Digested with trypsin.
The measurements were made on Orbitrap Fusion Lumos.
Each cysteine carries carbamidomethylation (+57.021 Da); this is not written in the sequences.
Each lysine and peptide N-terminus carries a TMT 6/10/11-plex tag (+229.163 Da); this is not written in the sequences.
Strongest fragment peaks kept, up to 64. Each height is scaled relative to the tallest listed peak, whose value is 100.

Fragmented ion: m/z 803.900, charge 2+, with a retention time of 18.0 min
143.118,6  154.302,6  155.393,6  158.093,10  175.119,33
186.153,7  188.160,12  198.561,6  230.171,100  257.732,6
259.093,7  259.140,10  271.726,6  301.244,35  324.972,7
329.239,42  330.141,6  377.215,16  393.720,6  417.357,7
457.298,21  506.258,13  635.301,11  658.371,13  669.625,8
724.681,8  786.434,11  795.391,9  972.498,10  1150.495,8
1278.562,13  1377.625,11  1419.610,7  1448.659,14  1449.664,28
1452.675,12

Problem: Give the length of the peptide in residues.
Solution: Its length is 12 residues.

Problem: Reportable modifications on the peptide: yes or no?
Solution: No modifications to list.

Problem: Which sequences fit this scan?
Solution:
- VQSNQGEEETTR 0.99

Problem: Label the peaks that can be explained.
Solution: y1-NH3 at 158.093 | y1 at 175.119 | intact tag at 230.171 | internal-EE at 259.093 | y2-NH3 at 259.140 | a1 at 301.244 | b1 at 329.239 | internal-QSN at 330.141 | y3 at 377.215 | b2 at 457.298 | y4 at 506.258 | y5 at 635.301 | b4 at 658.371 | b5 at 786.434 | parent-NH3^2+ at 795.391 | b7 at 972.498 | y10 at 1150.495 | y11 at 1278.562

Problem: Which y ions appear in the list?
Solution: y1, y3, y4, y5, y10 and y11.